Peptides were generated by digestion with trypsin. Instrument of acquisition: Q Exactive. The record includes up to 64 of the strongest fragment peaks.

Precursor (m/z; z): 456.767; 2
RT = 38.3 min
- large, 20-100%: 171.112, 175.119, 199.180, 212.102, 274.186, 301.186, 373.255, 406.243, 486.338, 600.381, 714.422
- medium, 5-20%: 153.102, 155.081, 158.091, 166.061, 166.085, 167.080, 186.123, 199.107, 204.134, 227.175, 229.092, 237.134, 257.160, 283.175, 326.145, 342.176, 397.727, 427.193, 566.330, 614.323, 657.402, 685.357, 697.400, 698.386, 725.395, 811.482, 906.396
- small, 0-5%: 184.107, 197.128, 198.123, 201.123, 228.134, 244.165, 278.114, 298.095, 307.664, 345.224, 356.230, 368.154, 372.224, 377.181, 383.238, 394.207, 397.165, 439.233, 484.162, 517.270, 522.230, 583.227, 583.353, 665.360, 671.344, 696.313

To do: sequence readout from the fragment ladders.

A precursor at m/z 456.767 with charge 2+ means a neutral mass of 911.519 Da.

y fragments, read from the C-terminus, starting with one water and one proton (19.018):
y1 175.119: +156.101 = R
y2 274.186: +99.067 = V
y3 373.255: +99.069 = V
y4 486.338: +113.083 = L/I
y5 600.381: +114.043 = N
y6 714.422: +114.041 = N
y7 811.482: +97.060 = P
Gap between the last y ion and the whole peptide (MH+): 101.04 = T

Series: b; read from: N-terminus; start: a proton (1.007):
b2 199.107: +198.100 = maybe P + T; order not shown
b4 427.193: +228.086 = maybe M + P, or N + N; order not shown

Record: peptide TPNNIVVR, matched; mass 911.519 Da, calculated. Caveat: nothing in these steps tells L from I.

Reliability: high, 99%
Assigned peaks: y1 +R 175.119, y2 +V 274.186, y3 +V 373.255, y4 +I 486.338, y5 +N 600.381, y6 +N 714.422, y7 +P 811.482, y7²⁺ 406.243, b2 +TP 199.107, b4 +NN 427.193, y1-NH3 158.091, y2-NH3 257.160, y3-NH3 356.230, y5-NH3 583.353, y6-NH3 697.400, y7-NH3²⁺ 397.727, a2 171.112, internal PN-CO 184.107, internal PN 212.102, internal NI 228.134, internal NN 229.092, internal PNN 326.145, internal NNI 342.176